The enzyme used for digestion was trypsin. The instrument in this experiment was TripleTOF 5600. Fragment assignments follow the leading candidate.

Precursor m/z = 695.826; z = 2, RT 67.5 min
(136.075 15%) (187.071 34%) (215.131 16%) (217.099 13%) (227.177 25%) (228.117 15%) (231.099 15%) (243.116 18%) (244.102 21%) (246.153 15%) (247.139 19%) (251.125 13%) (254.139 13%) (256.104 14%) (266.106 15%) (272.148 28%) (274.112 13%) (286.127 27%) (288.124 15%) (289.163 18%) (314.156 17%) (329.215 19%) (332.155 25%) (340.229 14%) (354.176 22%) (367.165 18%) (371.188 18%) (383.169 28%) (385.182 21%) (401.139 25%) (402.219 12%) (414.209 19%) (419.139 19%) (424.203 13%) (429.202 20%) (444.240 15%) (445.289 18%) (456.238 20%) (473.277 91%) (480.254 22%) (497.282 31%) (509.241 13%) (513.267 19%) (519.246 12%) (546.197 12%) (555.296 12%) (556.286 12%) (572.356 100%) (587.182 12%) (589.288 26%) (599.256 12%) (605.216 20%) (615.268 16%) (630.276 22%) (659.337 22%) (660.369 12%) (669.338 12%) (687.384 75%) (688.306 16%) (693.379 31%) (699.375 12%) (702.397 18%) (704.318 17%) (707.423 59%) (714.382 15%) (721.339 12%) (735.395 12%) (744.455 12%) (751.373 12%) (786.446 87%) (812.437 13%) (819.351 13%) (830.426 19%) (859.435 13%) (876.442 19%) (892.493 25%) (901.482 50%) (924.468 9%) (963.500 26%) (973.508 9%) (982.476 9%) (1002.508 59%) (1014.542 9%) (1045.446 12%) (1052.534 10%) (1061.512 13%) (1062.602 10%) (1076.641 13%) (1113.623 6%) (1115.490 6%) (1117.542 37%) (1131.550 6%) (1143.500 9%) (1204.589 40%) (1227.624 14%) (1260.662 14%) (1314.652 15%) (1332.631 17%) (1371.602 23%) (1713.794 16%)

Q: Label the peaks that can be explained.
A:
187.07  b2
289.16  y2
419.14  internal SDTD
429.20  internal DVDV
473.28  y4
572.36  y5
605.22  b6
687.38  y6
786.45  y7
901.48  y8
1002.51  y9
1117.54  y10
1204.59  y11

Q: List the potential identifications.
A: DASDTDVDVALNR, probability 99%

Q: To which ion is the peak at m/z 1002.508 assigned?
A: The m/z 1002.508 peak is y9, meaning the last 9 residues (TDVDVALNR), charge 1+.

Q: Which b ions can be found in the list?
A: b2 and b6.

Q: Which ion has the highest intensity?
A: The ion y5 gives the peak at m/z 572.356; it corresponds to the last 5 residues (VALNR), charge 1+.

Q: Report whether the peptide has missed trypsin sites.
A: No.